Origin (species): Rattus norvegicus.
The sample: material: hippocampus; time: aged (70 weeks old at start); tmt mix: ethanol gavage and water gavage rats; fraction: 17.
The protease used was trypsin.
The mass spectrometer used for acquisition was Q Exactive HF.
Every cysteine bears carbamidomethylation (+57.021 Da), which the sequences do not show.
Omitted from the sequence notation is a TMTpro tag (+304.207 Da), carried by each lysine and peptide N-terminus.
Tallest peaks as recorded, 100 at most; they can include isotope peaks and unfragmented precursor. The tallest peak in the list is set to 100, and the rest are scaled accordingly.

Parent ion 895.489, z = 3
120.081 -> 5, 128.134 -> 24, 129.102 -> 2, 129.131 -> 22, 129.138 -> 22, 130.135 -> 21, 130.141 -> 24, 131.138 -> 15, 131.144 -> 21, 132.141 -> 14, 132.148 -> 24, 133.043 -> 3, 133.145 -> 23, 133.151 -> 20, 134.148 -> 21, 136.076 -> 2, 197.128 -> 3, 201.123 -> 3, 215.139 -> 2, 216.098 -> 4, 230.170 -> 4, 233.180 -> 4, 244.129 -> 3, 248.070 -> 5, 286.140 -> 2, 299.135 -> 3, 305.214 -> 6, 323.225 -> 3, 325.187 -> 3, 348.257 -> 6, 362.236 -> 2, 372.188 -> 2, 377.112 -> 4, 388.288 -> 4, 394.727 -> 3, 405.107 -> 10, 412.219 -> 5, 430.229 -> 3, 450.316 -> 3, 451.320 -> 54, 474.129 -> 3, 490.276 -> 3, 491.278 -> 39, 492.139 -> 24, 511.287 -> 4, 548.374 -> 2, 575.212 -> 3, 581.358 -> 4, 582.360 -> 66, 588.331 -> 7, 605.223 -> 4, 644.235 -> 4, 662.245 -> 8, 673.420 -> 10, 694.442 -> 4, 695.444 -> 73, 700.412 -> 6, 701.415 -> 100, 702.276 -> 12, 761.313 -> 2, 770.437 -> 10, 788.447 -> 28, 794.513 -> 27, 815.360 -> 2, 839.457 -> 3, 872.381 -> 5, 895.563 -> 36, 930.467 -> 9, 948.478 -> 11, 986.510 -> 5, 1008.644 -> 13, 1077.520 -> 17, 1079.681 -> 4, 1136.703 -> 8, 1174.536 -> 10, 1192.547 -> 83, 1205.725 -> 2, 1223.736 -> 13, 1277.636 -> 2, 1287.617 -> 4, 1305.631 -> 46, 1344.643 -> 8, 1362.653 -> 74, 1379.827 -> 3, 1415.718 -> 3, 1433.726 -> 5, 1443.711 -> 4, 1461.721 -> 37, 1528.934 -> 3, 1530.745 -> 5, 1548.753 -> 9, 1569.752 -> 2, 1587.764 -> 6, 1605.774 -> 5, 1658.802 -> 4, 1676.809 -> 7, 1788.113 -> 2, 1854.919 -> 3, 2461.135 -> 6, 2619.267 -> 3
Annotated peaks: 128.134 (reporter ion); 129.131 (reporter ion); 129.138 (reporter ion); 130.135 (reporter ion); 130.141 (reporter ion); 131.138 (reporter ion); 131.144 (reporter ion); 132.141 (reporter ion); 132.148 (reporter ion); 133.043 (Imm-C(cam)); 133.145 (reporter ion); 133.151 (reporter ion); 134.148 (reporter ion); 197.128 (internal-LT-H2O); 201.123 (internal-IS); 215.139 (internal-LT); 216.098 (internal-SGA); 244.129 (internal-GVS); 248.070 (internal-SC); 286.140 (internal-DLG); 305.214 (intact tag); 362.236 (b1); 377.112 (internal-SCE); 405.107 (internal-CED); 451.320 (y1); 491.278 (b2); 492.139 (internal-SCED); 582.360 (y2); 588.331 (b3); 673.420 (a4); 695.444 (y3); 701.415 (b4); 702.276 (internal-PISCED); 770.437 (b5-H2O); 788.447 (b5); 794.513 (y4); 930.467 (b6-H2O); 948.478 (b6); 1008.644 (y6); 1077.520 (b7); 1079.681 (y7); 1136.703 (y8); 1174.536 (b8-H2O); 1192.547 (b8); 1205.725 (y9-H2O); 1223.736 (y9); 1277.636 (a9); 1287.617 (b9-H2O); 1305.631 (b9); 1344.643 (b10-H2O); 1362.653 (b10); 1379.827 (y11); 1433.726 (a11); 1443.711 (b11-H2O); 1461.721 (b11); 1530.745 (b12-H2O); 1548.753 (b12); 1587.764 (b13-H2O); 1605.774 (b13); 1658.802 (b14-H2O); 1676.809 (b14)
Match: GEPISCEDLGVSGALTVLMK (very strong)
Modifications: only the fixed ones
Chemical formula: C104[13C]14H200N24[15N]4O37S2
Calculated mass: 2683.4422 Da
Intensity explained: 87%
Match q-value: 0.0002
Observed mass: 2683.445 Da